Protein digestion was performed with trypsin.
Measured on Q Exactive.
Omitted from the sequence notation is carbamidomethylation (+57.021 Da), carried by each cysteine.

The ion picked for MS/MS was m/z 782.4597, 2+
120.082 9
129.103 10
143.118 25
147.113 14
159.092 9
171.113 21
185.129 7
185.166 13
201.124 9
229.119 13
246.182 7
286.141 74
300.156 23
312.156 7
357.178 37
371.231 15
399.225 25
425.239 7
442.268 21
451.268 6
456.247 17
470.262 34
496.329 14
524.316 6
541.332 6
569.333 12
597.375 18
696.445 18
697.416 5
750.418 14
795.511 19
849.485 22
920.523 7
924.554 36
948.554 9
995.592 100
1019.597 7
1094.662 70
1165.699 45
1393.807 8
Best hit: GIDLAVAEVVTHLVK, probability 99%
Modifications: none | Formula: C71H122N18O21 | Mass error: +1.1 ppm | Share of listed intensity explained: 79% | Neutral mass: 1562.905 Da
Matched peaks: 129.103 -> y1-H2O, 143.118 -> a2, 147.113 -> y1, 171.113 -> b2, 185.129 -> internal-LA, 201.124 -> internal-VT, 229.119 -> internal-ID, 246.182 -> y2, 286.141 -> b3, 300.156 -> internal-DLA, 371.231 -> a4, 399.225 -> b4, 442.268 -> a5, 451.268 -> internal-VTHL, 470.262 -> b5, 496.329 -> y4, 569.333 -> b6, 597.375 -> y5, 696.445 -> y6, 795.511 -> y7, 924.554 -> y8, 995.592 -> y9, 1094.662 -> y10, 1165.699 -> y11, 1393.807 -> y13